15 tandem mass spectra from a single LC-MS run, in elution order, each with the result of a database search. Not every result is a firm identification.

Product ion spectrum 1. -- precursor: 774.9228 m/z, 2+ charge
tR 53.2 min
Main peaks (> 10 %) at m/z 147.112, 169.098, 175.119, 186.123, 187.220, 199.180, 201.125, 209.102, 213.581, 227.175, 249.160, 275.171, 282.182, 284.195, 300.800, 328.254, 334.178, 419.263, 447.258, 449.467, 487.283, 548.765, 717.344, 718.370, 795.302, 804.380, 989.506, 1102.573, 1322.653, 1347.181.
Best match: ILGYIK(cam)SGQQEGAK 0.75; or another sequence or form 0.25
Marked peaks: y1 = 147.112, y3 = 275.171, y7 = 717.344, y8 = 804.380, y9 = 989.506, y10 = 1102.573, y12 = 1322.653, y13^2 = 718.370, b2 = 227.175, b3 = 284.195, b4 = 447.258, y2-17 = 201.125, a2 = 199.180, a4 = 419.263

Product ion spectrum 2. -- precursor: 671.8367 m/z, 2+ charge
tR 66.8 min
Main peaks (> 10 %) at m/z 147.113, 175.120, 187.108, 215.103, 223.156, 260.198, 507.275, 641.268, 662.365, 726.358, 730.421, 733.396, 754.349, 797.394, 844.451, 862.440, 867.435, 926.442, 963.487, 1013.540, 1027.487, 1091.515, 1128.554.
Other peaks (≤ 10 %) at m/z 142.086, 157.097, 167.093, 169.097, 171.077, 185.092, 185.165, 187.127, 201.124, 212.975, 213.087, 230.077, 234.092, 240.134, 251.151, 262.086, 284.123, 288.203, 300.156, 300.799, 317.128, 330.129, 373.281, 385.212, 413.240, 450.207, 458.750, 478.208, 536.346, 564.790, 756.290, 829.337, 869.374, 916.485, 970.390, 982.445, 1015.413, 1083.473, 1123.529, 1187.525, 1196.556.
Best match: DVDPGEH(cam)YIIK 0.75; or another sequence or form 0.25
Marked peaks: y1 = 147.113, y2 = 260.198, y3 = 373.281, y4 = 536.346, y5 = 730.421, y7 = 916.485, y7^2 = 458.750, y8 = 1013.540, y8^2 = 507.275, y9^2 = 564.790, b2 = 215.103, b3 = 330.129, b8 = 970.390, b9 = 1083.473, b10 = 1196.556, a2 = 187.108, int(DP-28) = 185.092, int(DP) = 213.087, int(PGE) = 284.123, int(PGEH(cam)) = 478.208, int(PGEH(cam)Y) = 641.268, int(PGEH(cam)YI) = 754.349

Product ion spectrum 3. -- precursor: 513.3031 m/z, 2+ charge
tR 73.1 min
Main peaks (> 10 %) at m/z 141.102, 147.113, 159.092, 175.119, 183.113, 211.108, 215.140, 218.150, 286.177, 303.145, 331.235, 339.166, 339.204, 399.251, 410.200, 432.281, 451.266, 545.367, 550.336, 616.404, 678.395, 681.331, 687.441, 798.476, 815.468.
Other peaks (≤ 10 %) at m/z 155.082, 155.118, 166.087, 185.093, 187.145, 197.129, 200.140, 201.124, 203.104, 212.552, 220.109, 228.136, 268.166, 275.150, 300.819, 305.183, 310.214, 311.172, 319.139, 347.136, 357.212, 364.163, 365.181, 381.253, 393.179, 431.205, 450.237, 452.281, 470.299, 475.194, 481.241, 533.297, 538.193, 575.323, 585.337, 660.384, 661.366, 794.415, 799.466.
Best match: (pyro)-EVQAALTLAK 0.75; or another sequence or form 0.25
Marked peaks: y1 = 147.113, y2 = 218.150, y3 = 331.235, y4 = 432.281, y5 = 545.367, y6 = 616.404, y7 = 687.441, b2 = 211.108, b3 = 339.166, b4 = 410.200, b5 = 481.241, y2-18 = 200.140, y2-17 = 201.124, y8-17 = 798.476, y8-18^2 = 399.251, b4-17 = 393.179, a2 = 183.113, a3 = 311.172, int(LT-28) = 187.145, int(LT-18) = 197.129, int(LT) = 215.140, int(VQ) = 228.136, int(ALT-18) = 268.166, int(ALT) = 286.177, int(AALT) = 357.212

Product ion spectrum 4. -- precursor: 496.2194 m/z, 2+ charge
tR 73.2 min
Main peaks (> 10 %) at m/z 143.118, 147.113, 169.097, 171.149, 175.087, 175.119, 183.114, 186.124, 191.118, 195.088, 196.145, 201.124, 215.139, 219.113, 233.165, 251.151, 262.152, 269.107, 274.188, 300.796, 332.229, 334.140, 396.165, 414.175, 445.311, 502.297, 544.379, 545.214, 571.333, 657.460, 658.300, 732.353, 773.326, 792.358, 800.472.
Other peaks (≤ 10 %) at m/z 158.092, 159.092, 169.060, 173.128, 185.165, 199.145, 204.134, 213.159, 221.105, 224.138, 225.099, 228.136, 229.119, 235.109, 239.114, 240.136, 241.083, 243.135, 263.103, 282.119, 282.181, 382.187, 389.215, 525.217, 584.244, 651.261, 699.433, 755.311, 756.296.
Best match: AFDLMHSGN 0.98
Marked peaks: y4 = 414.175, y5 = 545.214, y6 = 658.300, y7 = 773.326, b2 = 219.113, b3 = 334.140, y4-18 = 396.165, y7-18 = 755.311, y7-17 = 756.296, a2 = 191.118, int(HSG) = 282.119

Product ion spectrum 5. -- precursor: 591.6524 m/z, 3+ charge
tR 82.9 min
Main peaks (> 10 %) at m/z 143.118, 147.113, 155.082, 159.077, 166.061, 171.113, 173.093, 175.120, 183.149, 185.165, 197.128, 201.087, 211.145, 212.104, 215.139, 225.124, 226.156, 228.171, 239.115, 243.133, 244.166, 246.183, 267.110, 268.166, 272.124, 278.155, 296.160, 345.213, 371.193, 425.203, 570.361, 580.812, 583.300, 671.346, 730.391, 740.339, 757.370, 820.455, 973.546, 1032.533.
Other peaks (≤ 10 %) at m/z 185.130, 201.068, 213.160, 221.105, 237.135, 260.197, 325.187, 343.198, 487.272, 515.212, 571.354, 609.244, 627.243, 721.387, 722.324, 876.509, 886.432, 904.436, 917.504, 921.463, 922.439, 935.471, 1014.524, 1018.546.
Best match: ELAEAVKPN(deam)YSPNIVK 0.98
Marked peaks: y1 = 147.113, y2 = 246.183, y5 = 570.361, y7 = 820.455, y8 = 935.471, y9 = 1032.533, y10^2 = 580.812, y13^2 = 730.391, b2 = 243.133, y2-18 = 228.171, y9-18 = 1014.524, y13-18^2 = 721.387, b2-18 = 225.124, b3-18 = 296.160, b4-18 = 425.203, a2 = 215.139, int(AEA) = 272.124, int(PNI) = 325.187, int(AEAV) = 371.193

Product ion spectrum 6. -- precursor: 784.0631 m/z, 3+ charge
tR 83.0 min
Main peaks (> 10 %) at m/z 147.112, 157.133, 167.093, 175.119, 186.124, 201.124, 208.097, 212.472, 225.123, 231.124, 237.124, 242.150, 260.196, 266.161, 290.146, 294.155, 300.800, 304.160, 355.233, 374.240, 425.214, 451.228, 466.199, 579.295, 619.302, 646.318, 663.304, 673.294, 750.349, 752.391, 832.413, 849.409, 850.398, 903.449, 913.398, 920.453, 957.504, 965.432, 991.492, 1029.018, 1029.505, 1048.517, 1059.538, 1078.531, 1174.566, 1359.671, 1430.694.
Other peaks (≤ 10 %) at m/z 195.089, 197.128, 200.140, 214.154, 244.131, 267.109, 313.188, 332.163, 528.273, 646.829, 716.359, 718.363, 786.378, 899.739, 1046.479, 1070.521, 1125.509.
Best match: H(cam)VGDLGNVAAGKDGVANVSIEDR 0.85; or another sequence or form 0.15
Marked peaks: y1 = 175.119, y2 = 290.146, y5 = 619.302, y6 = 718.363, y7 = 832.413, y8 = 903.449, y10 = 1059.538, y11 = 1174.566, y13 = 1359.671, y21^2 = 1029.018, y22^2 = 1078.531, b2 = 294.155, b4 = 466.199, b5 = 579.295, b7 = 750.349, b8 = 849.409, b8^2 = 425.214, b9 = 920.453, b10 = 991.492, b11 = 1048.517, b13^2 = 646.318, b15-17 = 1430.694, b20-18^2 = 957.504, a1 = 167.093, a2 = 266.161, int(GK) = 186.124, int(SI) = 201.124, int(VAA) = 242.150

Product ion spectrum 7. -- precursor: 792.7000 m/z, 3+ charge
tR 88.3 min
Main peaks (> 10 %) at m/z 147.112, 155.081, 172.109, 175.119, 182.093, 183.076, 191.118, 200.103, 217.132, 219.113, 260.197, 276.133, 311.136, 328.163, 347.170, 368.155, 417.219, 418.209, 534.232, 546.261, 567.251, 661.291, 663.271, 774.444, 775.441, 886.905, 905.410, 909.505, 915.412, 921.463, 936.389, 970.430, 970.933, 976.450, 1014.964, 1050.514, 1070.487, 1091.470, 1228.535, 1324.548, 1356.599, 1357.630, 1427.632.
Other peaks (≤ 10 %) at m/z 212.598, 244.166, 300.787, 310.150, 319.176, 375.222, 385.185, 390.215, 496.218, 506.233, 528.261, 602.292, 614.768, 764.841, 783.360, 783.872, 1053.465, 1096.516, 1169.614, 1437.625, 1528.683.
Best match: AFQAQGPFTAQHDALMDENQR via the M+1 peak 0.99
Marked peaks: y1 = 175.119, y3 = 417.219, y5 = 661.291, y7 = 905.410, y8 = 976.450, y9 = 1091.470, y10 = 1228.535, y10^2 = 614.768, y11 = 1356.599, y12 = 1427.632, y13 = 1528.683, y13^2 = 764.841, y15^2 = 886.905, y18^2 = 1014.964, b2 = 219.113, b3 = 347.170, b4 = 418.209, b5 = 546.261, b17^2 = 915.412, y17-18^2 = 970.430, y19-17^2 = 1070.487, b5-18 = 528.261, b15-17^2 = 783.872, b18-18^2 = 970.933, a2 = 191.118, a3 = 319.176, a4 = 390.215, int(GP) = 155.081, int(QA-28) = 172.109, int(QA) = 200.103, int(FQ) = 276.133, int(QAQ) = 328.163, int(QAQG) = 385.185

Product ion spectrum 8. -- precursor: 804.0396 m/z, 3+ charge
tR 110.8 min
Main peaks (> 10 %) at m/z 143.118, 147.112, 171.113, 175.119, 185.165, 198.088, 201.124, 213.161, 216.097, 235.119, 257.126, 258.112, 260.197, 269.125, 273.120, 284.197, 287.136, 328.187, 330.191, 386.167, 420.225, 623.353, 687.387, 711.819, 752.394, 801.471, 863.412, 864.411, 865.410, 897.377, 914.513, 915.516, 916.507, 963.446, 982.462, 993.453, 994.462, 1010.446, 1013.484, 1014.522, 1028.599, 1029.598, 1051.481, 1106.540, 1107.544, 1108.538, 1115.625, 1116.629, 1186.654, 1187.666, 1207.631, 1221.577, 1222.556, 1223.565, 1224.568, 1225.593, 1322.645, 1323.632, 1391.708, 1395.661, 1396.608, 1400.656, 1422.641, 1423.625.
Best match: GAQEVFNELPC(cam)EYVEPHELK and a sodium ion in place of a proton (+21.982 Da), position not fixed by the fragments 0.90
Marked peaks: y1 = 147.112, y2 = 260.197, y5 = 623.353, y6 = 752.394, y8 = 1014.522, y11 = 1400.656, y15^2 = 963.446, b3 = 257.126, b4 = 386.167, b8 = 897.377, b9 = 1010.446, b12 = 1396.608, a9 = 982.462

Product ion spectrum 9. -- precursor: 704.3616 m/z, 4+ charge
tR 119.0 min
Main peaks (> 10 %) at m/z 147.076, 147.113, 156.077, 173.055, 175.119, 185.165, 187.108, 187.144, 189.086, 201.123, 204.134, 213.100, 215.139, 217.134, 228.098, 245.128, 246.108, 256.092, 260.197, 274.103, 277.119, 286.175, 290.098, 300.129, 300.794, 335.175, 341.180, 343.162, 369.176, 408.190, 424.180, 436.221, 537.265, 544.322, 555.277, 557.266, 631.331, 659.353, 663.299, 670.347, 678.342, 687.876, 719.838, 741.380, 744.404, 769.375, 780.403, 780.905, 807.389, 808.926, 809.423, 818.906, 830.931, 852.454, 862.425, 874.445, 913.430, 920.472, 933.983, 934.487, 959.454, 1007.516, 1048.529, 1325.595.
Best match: SSDLKFEIFSTSISKDELQN(deam)HFIK 0.95
Marked peaks: y1 = 147.113, y2 = 260.197, y3^2 = 204.134, y4 = 544.322, y5 = 659.353, y13^2 = 780.403, y14^2 = 830.931, y15^2 = 874.445, b3 = 290.098, b6 = 678.342, b7 = 807.389, b8 = 920.472, a2 = 147.076, y13^2 M+1 = 780.905

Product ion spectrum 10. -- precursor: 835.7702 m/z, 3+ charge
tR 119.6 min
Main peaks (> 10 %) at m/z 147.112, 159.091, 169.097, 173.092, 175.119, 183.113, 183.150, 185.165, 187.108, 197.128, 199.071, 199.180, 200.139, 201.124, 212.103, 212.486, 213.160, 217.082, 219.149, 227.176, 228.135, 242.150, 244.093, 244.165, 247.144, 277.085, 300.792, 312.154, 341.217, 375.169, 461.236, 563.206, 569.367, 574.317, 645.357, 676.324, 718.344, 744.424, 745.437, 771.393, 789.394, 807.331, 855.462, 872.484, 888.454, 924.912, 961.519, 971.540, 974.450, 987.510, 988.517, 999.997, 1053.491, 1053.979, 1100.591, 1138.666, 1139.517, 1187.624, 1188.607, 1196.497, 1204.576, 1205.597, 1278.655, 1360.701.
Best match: LKDVISM(ox)NASELSEVQVALNEAK via the M+1 peak 0.99
Marked peaks: y1 = 147.112, y4 = 461.236, y5 = 574.317, y6 = 645.357, y7 = 744.424, y8 = 872.484, y9 = 971.540, y10 = 1100.591, y11 = 1187.624, b5 = 569.367, b9 = 988.517, b11 = 1204.576, y2-18 = 200.139, y2-17 = 201.124, y8-17 = 855.462

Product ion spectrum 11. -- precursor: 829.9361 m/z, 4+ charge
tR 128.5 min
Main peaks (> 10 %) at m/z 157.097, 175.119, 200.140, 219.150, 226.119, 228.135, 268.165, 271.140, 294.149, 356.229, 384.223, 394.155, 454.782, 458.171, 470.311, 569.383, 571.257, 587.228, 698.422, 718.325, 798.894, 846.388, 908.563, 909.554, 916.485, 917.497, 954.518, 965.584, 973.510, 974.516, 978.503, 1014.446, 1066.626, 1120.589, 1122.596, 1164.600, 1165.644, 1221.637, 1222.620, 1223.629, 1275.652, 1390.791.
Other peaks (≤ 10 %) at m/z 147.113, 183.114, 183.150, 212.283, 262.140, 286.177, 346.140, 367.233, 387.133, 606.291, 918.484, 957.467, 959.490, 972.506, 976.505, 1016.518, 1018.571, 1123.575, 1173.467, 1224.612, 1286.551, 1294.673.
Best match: GVNIGGAGSYIYEKPPTEAPQVTGPIEVPVVR, carrying a sodium ion in place of a proton (+21.982 Da) at an undetermined site 0.40; or another sequence or form 0.60
Marked peaks: y1 = 175.119, y4 = 470.311, y5 = 569.383, y6 = 698.422, y8 = 908.563, y8^2 = 454.782, y9 = 965.584, y10 = 1066.626, y13 = 1390.791, y18^2 = 954.518, y19^2 = 1018.571, y21^2 = 1164.600, y27^3 = 959.490, y28^3 = 978.503, b2 = 157.097, b3 = 271.140, b4 = 384.223, y3-17 = 356.229, int(NI-28) = 200.140, int(PQ) = 226.119, int(NI) = 228.135, int(GPI) = 268.165

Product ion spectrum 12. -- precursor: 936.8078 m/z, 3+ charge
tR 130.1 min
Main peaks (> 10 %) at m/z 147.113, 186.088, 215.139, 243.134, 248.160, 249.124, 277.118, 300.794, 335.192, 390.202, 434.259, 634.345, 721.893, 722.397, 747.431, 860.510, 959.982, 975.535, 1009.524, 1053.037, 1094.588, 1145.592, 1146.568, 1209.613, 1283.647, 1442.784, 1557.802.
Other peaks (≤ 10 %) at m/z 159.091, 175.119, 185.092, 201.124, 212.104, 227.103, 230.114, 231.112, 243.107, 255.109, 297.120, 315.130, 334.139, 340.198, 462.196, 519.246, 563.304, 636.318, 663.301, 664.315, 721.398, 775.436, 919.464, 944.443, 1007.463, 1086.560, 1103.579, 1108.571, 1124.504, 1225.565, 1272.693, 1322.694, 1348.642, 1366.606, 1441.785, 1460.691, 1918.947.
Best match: IEFEGQSVDFVDPNKQN(deam)LIAEVSTK 0.98
Marked peaks: y1 = 147.113, y2 = 248.160, y3 = 335.192, y4 = 434.259, y5 = 563.304, y6 = 634.345, y7 = 747.431, y8 = 860.510, y9 = 975.535, y10 = 1103.579, y13 = 1442.784, y13^2 = 721.893, y14 = 1557.802, y17 = 1918.947, y17^2 = 959.982, y18^2 = 1009.524, y19^2 = 1053.037, y21^2 = 1145.592, y23^2 = 1283.647, b2 = 243.134, b3 = 390.202, b4 = 519.246, b12 = 1366.606, y10-17 = 1086.560, y20-17^2 = 1108.571, a2 = 215.139, int(GQ) = 186.088, int(PN) = 212.104, int(EF-28) = 249.124, int(EF) = 277.118, int(EGQ-18) = 297.120, int(EGQ) = 315.130, int(FEG) = 334.139, int(PNK) = 340.198, int(FEGQ) = 462.196, y13^2 M+1 = 722.397

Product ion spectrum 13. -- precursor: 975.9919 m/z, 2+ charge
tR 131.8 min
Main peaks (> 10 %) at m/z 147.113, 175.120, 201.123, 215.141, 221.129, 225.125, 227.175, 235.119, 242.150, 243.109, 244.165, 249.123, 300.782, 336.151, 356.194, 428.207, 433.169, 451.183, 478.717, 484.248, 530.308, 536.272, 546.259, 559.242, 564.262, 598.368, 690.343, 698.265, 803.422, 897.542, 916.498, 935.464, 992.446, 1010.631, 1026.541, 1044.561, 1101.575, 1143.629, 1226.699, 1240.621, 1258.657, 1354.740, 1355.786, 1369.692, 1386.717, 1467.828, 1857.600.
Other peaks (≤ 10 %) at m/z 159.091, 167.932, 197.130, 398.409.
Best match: TFSDIQDVQILC(cam)HFVK via the M+1 peak 0.99
Marked peaks: y1 = 147.113, y4 = 530.308, y5 = 690.343, y6 = 803.422, y7 = 916.498, y8 = 1044.561, y9 = 1143.629, y10 = 1258.657, y11 = 1386.717, b2 = 249.123, b3 = 336.151, b4 = 451.183, b5 = 564.262, y11-17 = 1369.692, b4-18 = 433.169, b5-18 = 546.259, a2 = 221.129, a5 = 536.272, int(IL) = 227.175, int(IQ) = 242.150

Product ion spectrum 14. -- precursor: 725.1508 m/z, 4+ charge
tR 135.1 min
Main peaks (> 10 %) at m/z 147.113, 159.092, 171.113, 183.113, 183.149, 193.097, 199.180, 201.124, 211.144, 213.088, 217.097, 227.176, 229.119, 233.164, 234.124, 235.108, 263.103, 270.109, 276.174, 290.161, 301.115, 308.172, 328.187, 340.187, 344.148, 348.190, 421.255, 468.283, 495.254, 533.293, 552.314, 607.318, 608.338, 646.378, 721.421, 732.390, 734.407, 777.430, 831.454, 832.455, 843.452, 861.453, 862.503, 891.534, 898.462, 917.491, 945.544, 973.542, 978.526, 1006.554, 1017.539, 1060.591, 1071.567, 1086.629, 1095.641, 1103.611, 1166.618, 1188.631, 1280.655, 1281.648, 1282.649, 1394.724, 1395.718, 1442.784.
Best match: GIHLINEPVIFHAVFSM(ox)IKPFLTEK via the M+1 peak 0.90
Marked peaks: y1 = 147.113, y6 = 734.407, y7 = 862.503, y14^2 = 832.455, y18^2 = 1060.591, b2 = 171.113, b3 = 308.172, b4 = 421.255, b7 = 777.430, b9 = 973.542, b10 = 1086.629, b24^3 = 917.491, b3-18 = 290.161, b11-18^2 = 608.338

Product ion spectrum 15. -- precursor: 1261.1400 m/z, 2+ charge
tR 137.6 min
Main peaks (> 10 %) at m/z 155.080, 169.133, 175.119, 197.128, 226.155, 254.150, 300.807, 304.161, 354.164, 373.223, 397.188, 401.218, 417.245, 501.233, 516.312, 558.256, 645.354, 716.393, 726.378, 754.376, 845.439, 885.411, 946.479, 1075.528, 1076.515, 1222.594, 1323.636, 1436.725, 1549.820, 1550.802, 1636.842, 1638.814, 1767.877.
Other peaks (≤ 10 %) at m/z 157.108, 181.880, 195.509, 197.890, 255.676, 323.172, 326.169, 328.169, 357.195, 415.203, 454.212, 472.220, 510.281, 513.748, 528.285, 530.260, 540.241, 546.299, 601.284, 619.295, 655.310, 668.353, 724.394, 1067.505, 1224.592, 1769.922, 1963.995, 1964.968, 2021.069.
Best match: (pyro)-EEIFGPVMSILTFETEAEVLER 0.40; or another sequence or form 0.60
Marked peaks: y1 = 175.119, y2 = 304.161, y3 = 417.245, y4 = 516.312, y5 = 645.354, y6 = 716.393, y7 = 845.439, y8 = 946.479, y9 = 1075.528, y10 = 1222.594, y11 = 1323.636, y12 = 1436.725, y13 = 1549.820, y14 = 1636.842, y15 = 1767.877, y17 = 1963.995, b3 = 354.164, b4 = 501.233, b5 = 558.256, b6 = 655.310, b7 = 754.376, b8 = 885.411, y1-18 = 157.108, b5-18 = 540.241, b10-18 = 1067.505, a3 = 326.169, a5 = 530.260, a7 = 726.378, int(GP) = 155.080, int(PV-28) = 169.133, int(PV) = 197.128, int(GPV) = 254.150, int(PVM) = 328.169, int(FGPV) = 401.218, int(PVMS) = 415.203, int(PVMSI) = 528.285

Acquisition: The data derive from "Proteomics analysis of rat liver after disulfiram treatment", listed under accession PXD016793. Taxon: Rattus norvegicus. Protease used: trypsin. The instrument was Q Exactive, and the fragmentation method was HCD.